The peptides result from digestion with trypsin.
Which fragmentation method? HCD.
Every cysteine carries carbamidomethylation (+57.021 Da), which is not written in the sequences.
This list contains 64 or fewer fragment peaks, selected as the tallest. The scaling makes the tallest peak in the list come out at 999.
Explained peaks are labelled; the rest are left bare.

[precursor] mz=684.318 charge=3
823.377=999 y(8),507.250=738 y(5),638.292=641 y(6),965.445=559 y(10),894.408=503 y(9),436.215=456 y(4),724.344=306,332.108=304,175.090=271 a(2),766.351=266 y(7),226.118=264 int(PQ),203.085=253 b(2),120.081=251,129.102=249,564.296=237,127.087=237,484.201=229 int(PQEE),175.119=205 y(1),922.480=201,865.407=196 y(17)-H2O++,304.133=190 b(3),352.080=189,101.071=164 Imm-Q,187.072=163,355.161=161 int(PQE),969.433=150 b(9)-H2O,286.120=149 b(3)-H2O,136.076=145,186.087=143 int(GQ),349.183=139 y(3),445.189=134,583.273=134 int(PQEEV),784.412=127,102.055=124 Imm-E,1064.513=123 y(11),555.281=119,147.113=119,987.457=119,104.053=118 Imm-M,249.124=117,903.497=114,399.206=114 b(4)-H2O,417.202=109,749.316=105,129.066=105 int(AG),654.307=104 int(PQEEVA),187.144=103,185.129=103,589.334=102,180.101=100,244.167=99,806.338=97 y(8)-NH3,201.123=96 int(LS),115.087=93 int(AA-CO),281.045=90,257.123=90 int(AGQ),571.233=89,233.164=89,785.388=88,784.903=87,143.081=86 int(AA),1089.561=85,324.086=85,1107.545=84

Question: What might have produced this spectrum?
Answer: AMTLSPQEEVAAGQMASSSR (prob. 99%)

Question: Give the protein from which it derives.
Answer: Transforming acidic coiled-coil-containing protein 3 (TACC3, Q9Y6A5), residues 313 to 332.

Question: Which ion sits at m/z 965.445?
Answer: It is y(10) at m/z 965.445: the last 10 residues (AAGQMASSSR), charge 1+.

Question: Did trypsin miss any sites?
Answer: No.

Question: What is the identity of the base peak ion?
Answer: The signal at m/z 823.377 is annotated y(8): the last 8 residues (GQMASSSR), charge 1+.